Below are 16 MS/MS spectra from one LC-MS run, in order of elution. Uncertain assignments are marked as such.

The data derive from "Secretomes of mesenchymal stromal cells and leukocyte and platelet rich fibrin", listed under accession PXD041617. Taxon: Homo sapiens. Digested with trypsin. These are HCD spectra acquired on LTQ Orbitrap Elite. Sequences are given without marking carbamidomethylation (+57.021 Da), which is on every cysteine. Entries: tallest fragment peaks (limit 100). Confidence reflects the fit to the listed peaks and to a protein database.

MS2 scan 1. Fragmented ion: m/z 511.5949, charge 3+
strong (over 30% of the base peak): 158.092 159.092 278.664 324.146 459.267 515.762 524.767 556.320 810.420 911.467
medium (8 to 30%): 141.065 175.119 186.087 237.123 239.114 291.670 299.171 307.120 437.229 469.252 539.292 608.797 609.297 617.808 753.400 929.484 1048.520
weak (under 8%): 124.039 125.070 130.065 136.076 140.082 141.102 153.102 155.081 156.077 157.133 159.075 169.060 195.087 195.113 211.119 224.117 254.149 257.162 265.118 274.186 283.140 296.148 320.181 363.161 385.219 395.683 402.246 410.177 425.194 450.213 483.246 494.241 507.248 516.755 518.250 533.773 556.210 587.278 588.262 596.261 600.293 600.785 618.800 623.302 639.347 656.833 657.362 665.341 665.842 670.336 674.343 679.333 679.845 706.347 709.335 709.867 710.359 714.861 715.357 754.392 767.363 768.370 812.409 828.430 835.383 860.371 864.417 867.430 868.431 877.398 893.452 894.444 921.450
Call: unidentified

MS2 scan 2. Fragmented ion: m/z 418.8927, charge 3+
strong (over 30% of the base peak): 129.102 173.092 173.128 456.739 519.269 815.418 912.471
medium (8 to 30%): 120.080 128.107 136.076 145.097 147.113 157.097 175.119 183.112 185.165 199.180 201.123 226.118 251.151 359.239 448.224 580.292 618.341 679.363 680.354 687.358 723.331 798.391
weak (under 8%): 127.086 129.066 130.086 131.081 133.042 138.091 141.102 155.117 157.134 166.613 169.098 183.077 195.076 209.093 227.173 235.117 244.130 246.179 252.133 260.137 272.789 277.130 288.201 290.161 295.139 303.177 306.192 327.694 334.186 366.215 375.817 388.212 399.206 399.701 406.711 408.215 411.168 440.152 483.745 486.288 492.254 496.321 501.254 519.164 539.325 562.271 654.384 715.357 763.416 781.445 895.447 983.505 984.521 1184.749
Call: VTAAPQS[-18.0106]VCALR (confidence 90%)
Error: +1.0 ppm
Matched intensity: 61%
Stretches of unproven order: V1-T2
Peak assignments: 133.04 (C(cam) immonium), 141.10 (internal AP-CO), 145.10 (internal TA-CO), 169.10 (internal AP), 173.09 (internal TA), 173.13 (a2+), 175.12 (y1+), 183.11 (b2-H2O+), 201.12 (b2+), 226.12 (internal PQ), 244.13 (internal TAA), 260.14 (y4++), 277.13 (internal PQS[-18.0106]-H2O), 288.20 (y2+), 295.14 (internal PQS[-18.0106]), 359.24 (y3+), 399.21 (y7-H2O++), 399.70 (y7-NH3++), 408.22 (y7++), 448.22 (y8-NH3++), 456.74 (y8++), 483.75 (y9-NH3++), 492.25 (y9++), 519.27 (y4+), 618.34 (y5+), 687.36 (y6+), 798.39 (y7-NH3+), 815.42 (y7+), 895.45 (y8-NH3+), 912.47 (y8+), 983.51 (y9+)

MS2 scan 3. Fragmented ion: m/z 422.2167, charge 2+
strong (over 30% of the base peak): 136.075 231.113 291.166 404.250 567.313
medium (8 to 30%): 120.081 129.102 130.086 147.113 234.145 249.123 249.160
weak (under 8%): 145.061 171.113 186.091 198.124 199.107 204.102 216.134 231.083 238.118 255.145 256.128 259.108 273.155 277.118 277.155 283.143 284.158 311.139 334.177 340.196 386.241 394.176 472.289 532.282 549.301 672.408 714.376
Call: EFYIGSK (confidence 99%)
Error: +1.7 ppm
Matched intensity: 88%
Specificity: one end was not made by the enzyme
Stretches of unproven order: none
Peak assignments: 120.08 (F immonium), 129.10 (y1-H2O+), 130.09 (y1-NH3+), 136.08 (Y immonium), 145.06 (internal GS), 147.11 (y1+), 171.11 (internal IG), 216.13 (y2-H2O+), 234.15 (y2+), 249.12 (a2+), 249.16 (internal YI-CO), 259.11 (b2-H2O+), 273.16 (y3-H2O+), 277.12 (b2+), 277.16 (internal YI), 283.14 (internal FY-CO), 284.16 (y5++), 291.17 (y3+), 311.14 (internal FY), 334.18 (internal YIG), 386.24 (y4-H2O+), 404.25 (y4+), 549.30 (y5-H2O+), 567.31 (y5+), 714.38 (y6+)

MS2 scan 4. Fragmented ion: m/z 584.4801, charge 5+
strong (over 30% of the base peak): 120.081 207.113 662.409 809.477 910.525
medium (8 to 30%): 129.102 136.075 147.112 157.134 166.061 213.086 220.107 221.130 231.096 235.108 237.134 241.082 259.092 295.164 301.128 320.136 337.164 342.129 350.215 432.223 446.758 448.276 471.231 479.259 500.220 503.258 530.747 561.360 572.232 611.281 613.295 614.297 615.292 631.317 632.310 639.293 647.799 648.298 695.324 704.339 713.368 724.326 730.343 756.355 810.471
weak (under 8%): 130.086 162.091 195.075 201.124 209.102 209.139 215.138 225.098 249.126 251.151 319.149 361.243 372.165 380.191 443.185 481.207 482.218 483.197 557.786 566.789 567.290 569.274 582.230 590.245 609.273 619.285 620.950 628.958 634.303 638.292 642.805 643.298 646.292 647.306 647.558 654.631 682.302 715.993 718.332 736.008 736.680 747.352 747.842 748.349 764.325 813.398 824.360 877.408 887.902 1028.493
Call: SFVHLEPMSHELPCGHTQTVQAHYI (confidence 99%)
Error: +0.1 ppm
Matched intensity: 41%
Specificity: one end was not made by the enzyme
Stretches of unproven order: S1-F2, V3-H4, L5-E6, P7-S9, P13-T19, Y24-I25
Peak assignments: 120.08 (F immonium), 136.08 (Y immonium), 207.11 (a2+), 235.11 (b2+), 295.16 (y2+), 337.16 (internal QAH), 350.22 (internal VHL), 372.17 (internal AHY), 380.19 (internal HLE), 432.22 (y3+), 471.23 (b4+), 479.26 (internal VHLE), 500.22 (internal ELPC), 503.26 (y4+), 582.23 (internal PMSHE), 614.30 (y5-NH3+), 631.32 (y5+), 647.80 (b11++), 648.30 (b11++ isotope), 695.32 (b12-H2O++), 704.34 (b12++), 713.37 (b6+), 730.34 (b19+++), 736.01 (y19+++), 747.35 (y13-H2O++), 747.84 (y13-NH3++), 748.35 (y13-NH3++ isotope), 756.36 (y13++), 877.41 (y15++), 1028.49 (b9+)

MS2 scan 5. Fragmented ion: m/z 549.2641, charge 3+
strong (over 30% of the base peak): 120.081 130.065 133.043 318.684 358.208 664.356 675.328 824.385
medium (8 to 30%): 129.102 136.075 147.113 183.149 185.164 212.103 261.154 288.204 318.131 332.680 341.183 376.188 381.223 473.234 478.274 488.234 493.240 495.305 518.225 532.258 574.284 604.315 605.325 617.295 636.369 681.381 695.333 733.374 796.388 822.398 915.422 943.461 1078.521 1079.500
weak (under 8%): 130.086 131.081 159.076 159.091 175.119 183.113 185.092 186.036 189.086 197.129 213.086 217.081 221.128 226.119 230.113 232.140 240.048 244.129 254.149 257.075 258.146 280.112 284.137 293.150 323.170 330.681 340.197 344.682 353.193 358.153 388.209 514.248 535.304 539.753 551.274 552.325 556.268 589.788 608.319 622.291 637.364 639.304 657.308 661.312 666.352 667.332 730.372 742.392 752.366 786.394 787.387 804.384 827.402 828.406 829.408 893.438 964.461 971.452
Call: [-18.0106]-ELRPWCFTTDPNK (confidence 70%)
Peak assignments: 120.08 (F immonium), 129.10 (y1-H2O+), 130.09 (y1-NH3+), 131.08 (y2++), 133.04 (C(cam) immonium), 147.11 (y1+), 159.09 (W immonium), 185.09 (internal DP-CO), 189.09 (internal TD-CO), 197.13 (a2+), 212.10 (internal PN), 213.09 (internal DP), 217.08 (internal TD), 244.13 (y2-NH3+), 261.15 (y2+), 284.14 (internal PW), 332.68 (b5++), 340.20 (y3-H2O+), 341.18 (y3-NH3+), 358.21 (y3+), 381.22 (b3+), 473.23 (y4+), 478.27 (b4+), 556.27 (y5-H2O+), 574.28 (y5+), 664.36 (b5+), 675.33 (y6+), 796.39 (a6+), 804.38 (y7-H2O+), 822.40 (y7+), 824.39 (b6+), 943.46 (a7+), 971.45 (b7+)

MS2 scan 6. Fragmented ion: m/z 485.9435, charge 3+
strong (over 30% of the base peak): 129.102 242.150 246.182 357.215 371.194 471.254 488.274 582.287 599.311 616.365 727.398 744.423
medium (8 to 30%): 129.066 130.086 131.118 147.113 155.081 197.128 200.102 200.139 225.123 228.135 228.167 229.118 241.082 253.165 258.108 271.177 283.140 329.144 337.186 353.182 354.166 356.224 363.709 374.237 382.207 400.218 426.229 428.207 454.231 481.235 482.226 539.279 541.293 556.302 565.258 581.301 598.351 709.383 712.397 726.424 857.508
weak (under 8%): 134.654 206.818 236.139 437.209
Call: [+43.0058]-KVEAQLQELQVK (confidence 90%)
Error: -0.4 ppm
Matched intensity: 72%
Stretches of unproven order: K1-V2, E8-L9
Peak assignments: 129.10 (y1-H2O+), 130.09 (y1-NH3+), 147.11 (y1+), 200.10 (internal AQ), 200.14 (internal QV-CO), 228.14 (internal QV), 229.12 (internal VE), 242.15 (internal QL), 246.18 (y2+), 253.17 (b2-H2O+), 258.11 (internal QE), 271.18 (b2+), 329.14 (internal EAQ), 353.18 (internal LQE-H2O), 357.22 (y3-NH3+), 363.71 (y6-H2O++), 371.19 (internal LQE), 374.24 (y3+), 382.21 (b3-H2O+), 400.22 (b3+), 454.23 (b4-NH3+), 471.25 (b4+), 581.30 (b5-H2O+), 582.29 (b5-NH3+), 598.35 (y5-H2O+), 599.31 (b5+), 616.37 (y5+), 712.40 (b6+), 727.40 (y6-NH3+), 744.42 (y6+), 857.51 (y7+)

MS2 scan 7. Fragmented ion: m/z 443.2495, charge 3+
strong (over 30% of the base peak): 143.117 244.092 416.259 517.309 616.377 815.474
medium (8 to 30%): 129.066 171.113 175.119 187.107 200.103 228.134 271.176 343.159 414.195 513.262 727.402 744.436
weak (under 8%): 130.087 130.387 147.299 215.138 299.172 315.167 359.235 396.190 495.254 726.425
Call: GLGADVAQVTGALR (confidence 99%)
Error: +0.8 ppm
Matched intensity: 91%
Specificity: one end was not made by the enzyme
Stretches of unproven order: G1-L2, A12-L13
Peak assignments: 129.07 (internal GA), 143.12 (a2+), 171.11 (b2+), 175.12 (y1+), 200.10 (internal AQ), 228.13 (b3+), 244.09 (internal GAD), 271.18 (y2-NH3+), 299.17 (b4+), 343.16 (internal GADV), 359.24 (y3+), 396.19 (b5-H2O+), 414.20 (b5+), 416.26 (y4+), 495.25 (b6-H2O+), 513.26 (b6+), 517.31 (y5+), 616.38 (y6+), 726.43 (y7-H2O+), 727.40 (y7-NH3+), 744.44 (y7+), 815.47 (y8+)

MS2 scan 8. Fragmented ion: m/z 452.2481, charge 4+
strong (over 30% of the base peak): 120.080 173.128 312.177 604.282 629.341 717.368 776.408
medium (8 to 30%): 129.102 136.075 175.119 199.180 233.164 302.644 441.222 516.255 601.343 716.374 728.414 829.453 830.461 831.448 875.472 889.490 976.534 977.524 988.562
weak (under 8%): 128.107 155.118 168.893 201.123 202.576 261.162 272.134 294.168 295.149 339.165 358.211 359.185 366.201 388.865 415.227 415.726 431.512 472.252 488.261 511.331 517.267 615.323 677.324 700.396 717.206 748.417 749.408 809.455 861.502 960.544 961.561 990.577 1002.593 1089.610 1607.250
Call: TVDRPFLFLIYEHR (confidence 99%)
Error: +0.5 ppm
Matched intensity: 67%
Specificity: one end was not made by the enzyme
Stretches of unproven order: T1-V2, D3-R4, P5-F6
Peak assignments: 120.08 (F immonium), 136.08 (Y immonium), 173.13 (a2+), 175.12 (y1+), 201.12 (b2+), 272.13 (internal DR), 294.17 (y2-H2O+), 295.15 (y2-NH3+), 302.64 (y4++), 312.18 (y2+), 358.21 (internal PFL), 359.19 (y5++), 415.23 (b7++), 415.73 (y6++), 441.22 (y3+), 472.25 (b4+), 516.26 (internal DRPF), 604.28 (y4+), 716.37 (b6+), 717.37 (y5+), 829.45 (b7+), 830.46 (y6+), 976.53 (b8+), 977.52 (y7+), 1089.61 (b9+)

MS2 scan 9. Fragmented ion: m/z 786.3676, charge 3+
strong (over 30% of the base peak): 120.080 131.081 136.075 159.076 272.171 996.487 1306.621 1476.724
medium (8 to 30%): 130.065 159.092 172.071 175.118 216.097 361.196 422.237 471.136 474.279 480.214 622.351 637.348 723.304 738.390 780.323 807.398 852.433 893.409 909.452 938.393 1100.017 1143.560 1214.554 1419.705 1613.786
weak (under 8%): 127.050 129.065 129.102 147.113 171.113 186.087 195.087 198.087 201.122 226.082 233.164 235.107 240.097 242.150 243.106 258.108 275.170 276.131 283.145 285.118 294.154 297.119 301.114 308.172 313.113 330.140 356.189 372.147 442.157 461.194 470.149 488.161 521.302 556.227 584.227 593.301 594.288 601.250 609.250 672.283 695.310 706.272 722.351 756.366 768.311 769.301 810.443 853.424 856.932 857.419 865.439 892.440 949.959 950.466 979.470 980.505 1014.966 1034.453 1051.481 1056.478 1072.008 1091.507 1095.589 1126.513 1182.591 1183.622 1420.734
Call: SAGNEADVHGIYFSGNTYLWR (confidence 99%)
Error: -2.7 ppm
Matched intensity: 68%
Specificity: one end was not made by the enzyme
Stretches of unproven order: S1-A2, A6-D7
Peak assignments: 120.08 (F immonium), 129.07 (internal AG), 131.08 (a2+), 136.08 (Y immonium), 159.08 (b2+), 159.09 (W immonium), 171.11 (internal GI), 172.07 (internal GN), 175.12 (y1+), 195.09 (internal HG), 198.09 (b3-H2O+), 216.10 (b3+), 235.11 (internal FS), 243.11 (internal AGN), 294.15 (internal VHG), 301.11 (internal GNE), 308.17 (internal HGI), 313.11 (b4-NH3+), 330.14 (b4+), 361.20 (y2+), 442.16 (b5-NH3+), 461.19 (b10-NH3++), 474.28 (y3+), 637.35 (y4+), 738.39 (y5+), 807.40 (y13++), 852.43 (y6+), 856.93 (y14++), 892.44 (y7-NH3+), 909.45 (y7+), 938.39 (b10+), 949.96 (y16++), 950.47 (y16++ isotope), 979.47 (y8-NH3+), 996.49 (y8+), 1034.45 (b11-NH3+), 1051.48 (b11+), 1091.51 (y19-NH3++), 1100.02 (y19++), 1126.51 (y9-NH3+), 1143.56 (y9+), 1214.55 (b12+), 1306.62 (y10+), 1419.71 (y11+), 1476.72 (y12+), 1613.79 (y13+)

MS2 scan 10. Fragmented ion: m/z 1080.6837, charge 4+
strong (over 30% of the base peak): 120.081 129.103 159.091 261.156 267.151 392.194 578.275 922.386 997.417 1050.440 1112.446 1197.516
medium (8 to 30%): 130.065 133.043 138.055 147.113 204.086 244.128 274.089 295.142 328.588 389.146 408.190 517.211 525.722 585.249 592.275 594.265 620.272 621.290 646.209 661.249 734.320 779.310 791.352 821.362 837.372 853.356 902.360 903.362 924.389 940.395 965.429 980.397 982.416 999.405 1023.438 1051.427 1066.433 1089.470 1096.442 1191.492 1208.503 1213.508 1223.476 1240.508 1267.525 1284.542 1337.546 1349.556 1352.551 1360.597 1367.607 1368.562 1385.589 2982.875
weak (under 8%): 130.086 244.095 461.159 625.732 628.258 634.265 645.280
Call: FFTSHNGMQFSTWDNDNDKFEGNCAEQDGSGW[+31.9898]WMNK (confidence 85%)
Error: -1.4 ppm
Matched intensity: 64%
Stretches of unproven order: T3-H5, W13-E26, G31-W32
Peak assignments: 120.08 (F immonium), 129.10 (y1-H2O+), 130.09 (y1-NH3+), 133.04 (C(cam) immonium), 147.11 (y1+), 159.09 (W immonium), 244.13 (y2-NH3+), 261.16 (y2+), 267.15 (a2+), 295.14 (b2+), 392.19 (y3+), 517.21 (b9-NH3++), 525.72 (b9++), 578.28 (y4+), 620.27 (b5+), 634.27 (b11-NH3++), 734.32 (b6+), 779.31 (y5-NH3+), 791.35 (b7+), 853.36 (y6+), 922.39 (b8+), 940.40 (y7+), 980.40 (y8-NH3+), 997.42 (y8+), 1050.44 (b9+), 1112.45 (y9+), 1197.52 (b10+), 1223.48 (y10-NH3+), 1240.51 (y10+), 1267.53 (b11-NH3+), 1284.54 (b11+), 1368.56 (b12-NH3+), 1385.59 (b12+)

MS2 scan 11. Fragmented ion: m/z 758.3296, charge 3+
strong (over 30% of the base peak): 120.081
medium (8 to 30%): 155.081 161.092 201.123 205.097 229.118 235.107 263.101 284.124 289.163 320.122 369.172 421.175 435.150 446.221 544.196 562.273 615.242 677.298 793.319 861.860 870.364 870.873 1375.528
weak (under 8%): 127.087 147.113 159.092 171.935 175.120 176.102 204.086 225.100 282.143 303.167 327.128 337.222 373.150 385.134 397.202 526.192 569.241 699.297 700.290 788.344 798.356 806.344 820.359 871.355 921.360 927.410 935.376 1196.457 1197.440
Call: DLTGFPGPLN[-17.0265]DQDNEDCINR (confidence 15%); or DLTGFPGPLNDQDN[-17.0265]EDCINR (confidence 15%); or DLTGFPGPLNDQ[-17.0265]DNEDCINR (confidence 10%)
Peak assignments (top candidate): 120.08 (F immonium), 127.09 (internal PG-CO), 155.08 (internal PG), 175.12 (y1+), 201.12 (a2+), 205.10 (internal GF), 229.12 (b2+), 289.16 (y2+), 369.17 (b4-H2O+), 562.27 (y4+), 677.30 (y5+), 788.34 (y6-H2O+), 793.32 (y13++), 806.34 (y6+), 861.86 (y15-NH3++), 870.36 (y15++), 870.87 (y15++ isotope), 935.38 (y16-NH3++), 1375.53 (y11+)

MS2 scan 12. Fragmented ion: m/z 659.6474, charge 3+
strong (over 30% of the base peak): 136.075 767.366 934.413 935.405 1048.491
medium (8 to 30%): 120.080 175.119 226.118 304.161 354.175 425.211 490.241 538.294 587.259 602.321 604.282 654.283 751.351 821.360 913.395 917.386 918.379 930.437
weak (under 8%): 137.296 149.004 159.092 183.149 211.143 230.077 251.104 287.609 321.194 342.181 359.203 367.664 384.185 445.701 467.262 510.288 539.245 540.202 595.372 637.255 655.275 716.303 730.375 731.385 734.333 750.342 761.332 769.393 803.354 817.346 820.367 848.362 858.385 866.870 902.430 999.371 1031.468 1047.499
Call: LPQQANDYLNS[-18.0106]FNWER (confidence 90%)
Error: +1.4 ppm
Matched intensity: 65%
Stretches of unproven order: L1-P2, N6-D7
Peak assignments: 120.08 (F immonium), 136.08 (Y immonium), 159.09 (W immonium), 175.12 (y1+), 183.15 (a2+), 211.14 (b2+), 226.12 (internal PQ), 230.08 (internal ND), 304.16 (y2+), 321.19 (b3-H2O+), 354.18 (internal PQQ), 367.66 (y5-NH3++), 425.21 (internal PQQA), 467.26 (b4+), 490.24 (y3+), 538.29 (b5+), 587.26 (y4-NH3+), 604.28 (y4+), 654.28 (internal PQQAND), 750.34 (b7-NH3+), 751.35 (y5+), 767.37 (b7+), 803.35 (y6-NH3+), 820.37 (y6+), 902.43 (a8+), 913.40 (b8-NH3+), 917.39 (y7-NH3+), 930.44 (b8+), 934.41 (y7+), 1047.50 (y8+)

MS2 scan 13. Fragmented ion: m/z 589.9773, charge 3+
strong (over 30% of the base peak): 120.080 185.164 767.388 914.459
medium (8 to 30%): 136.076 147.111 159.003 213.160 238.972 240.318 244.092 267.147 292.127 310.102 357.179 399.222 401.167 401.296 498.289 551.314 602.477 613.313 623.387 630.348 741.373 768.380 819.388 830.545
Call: LVEGVDQLFTDYQIK (confidence 99%)
Error: +0.6 ppm
Matched intensity: 74%
Specificity: one end was not made by the enzyme
Stretches of unproven order: L1-V2, E3-G4, T10-D11, Y12-I14
Peak assignments: 120.08 (F immonium), 136.08 (Y immonium), 147.11 (y1+), 185.16 (a2+), 213.16 (b2+), 244.09 (internal DQ), 292.13 (internal YQ), 399.22 (b4+), 401.17 (internal EGVD), 498.29 (b5+), 551.31 (y4+), 613.31 (b6+), 741.37 (b7+), 767.39 (y6+), 914.46 (y7+)

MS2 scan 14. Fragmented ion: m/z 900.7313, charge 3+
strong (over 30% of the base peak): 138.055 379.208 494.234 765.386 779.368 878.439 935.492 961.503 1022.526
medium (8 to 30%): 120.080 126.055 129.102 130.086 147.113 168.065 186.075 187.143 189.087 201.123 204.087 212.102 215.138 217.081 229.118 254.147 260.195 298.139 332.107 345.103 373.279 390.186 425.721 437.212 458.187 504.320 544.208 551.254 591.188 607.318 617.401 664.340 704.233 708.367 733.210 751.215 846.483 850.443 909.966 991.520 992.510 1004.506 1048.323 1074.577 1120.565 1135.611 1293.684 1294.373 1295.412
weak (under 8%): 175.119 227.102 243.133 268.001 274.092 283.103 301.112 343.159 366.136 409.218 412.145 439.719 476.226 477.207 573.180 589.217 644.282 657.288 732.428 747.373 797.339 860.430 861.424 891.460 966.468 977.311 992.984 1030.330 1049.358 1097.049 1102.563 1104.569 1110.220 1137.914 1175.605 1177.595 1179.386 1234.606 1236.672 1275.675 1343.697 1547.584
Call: SEDGSDCPEAMDLGTLSGIGTLDGFR (confidence 99%)
Error: +1.1 ppm
Matched intensity: 39%
Specificity: one end was not made by the enzyme
Stretches of unproven order: S1-E2, G4-D6, P8-E9, A10-M11, D12-L13, G14-T15, G18-I19, G24-F25
Peak assignments: 120.08 (F immonium), 175.12 (y1+), 189.09 (a2+), 217.08 (b2+), 298.14 (internal PEA), 332.11 (b3+), 379.21 (y3+), 476.23 (y4-H2O+), 477.21 (y4-NH3+), 494.23 (y4+), 544.21 (internal PEAMD), 573.18 (b6-H2O+), 591.19 (b6+), 607.32 (y5+), 657.29 (internal PEAMDL), 708.37 (y6+), 733.21 (b7-H2O+), 747.37 (y7-H2O+), 751.22 (b7+), 765.39 (y7+), 935.49 (y9+), 966.47 (y19-H2O++), 977.31 (b9+), 1004.51 (y10-H2O+), 1022.53 (y10+), 1030.33 (b10-H2O+), 1135.61 (y11+), 1179.39 (b11+), 1275.68 (y13-H2O+), 1293.68 (y13+)

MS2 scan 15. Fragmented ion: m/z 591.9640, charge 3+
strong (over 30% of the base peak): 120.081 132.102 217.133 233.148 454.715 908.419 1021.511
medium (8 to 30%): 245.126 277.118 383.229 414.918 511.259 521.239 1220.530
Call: NQDVHSINLPFFETL (confidence 85%)
Error: -1.8 ppm
Matched intensity: 75%
Specificity: one end was not made by the enzyme
Stretches of unproven order: N1-N8, P10-E13
Peak assignments: 120.08 (F immonium), 132.10 (y1+), 233.15 (y2+), 277.12 (internal FE), 454.72 (b8++), 511.26 (b9++), 521.24 (internal PFFE), 908.42 (b8+), 1021.51 (b9+)

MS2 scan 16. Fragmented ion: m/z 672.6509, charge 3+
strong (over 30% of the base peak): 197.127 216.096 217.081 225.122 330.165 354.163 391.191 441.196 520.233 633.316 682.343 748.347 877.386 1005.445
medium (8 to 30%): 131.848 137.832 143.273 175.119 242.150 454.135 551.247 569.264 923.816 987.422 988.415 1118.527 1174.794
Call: [-18.0106]-ELESQISELQEDLESER (confidence 75%)
Peak assignments: 175.12 (y1+), 197.13 (a2+), 216.10 (internal SQ), 217.08 (internal ES), 225.12 (b2+), 242.15 (internal QI), 330.17 (internal LES), 354.16 (b3+), 391.19 (y3+), 441.20 (b4+), 520.23 (y4+), 551.25 (b5-H2O+), 633.32 (y5+), 682.34 (b6+), 748.35 (y6+), 877.39 (y7+), 987.42 (y8-H2O+), 988.42 (y8-NH3+), 1005.45 (y8+), 1118.53 (y9+)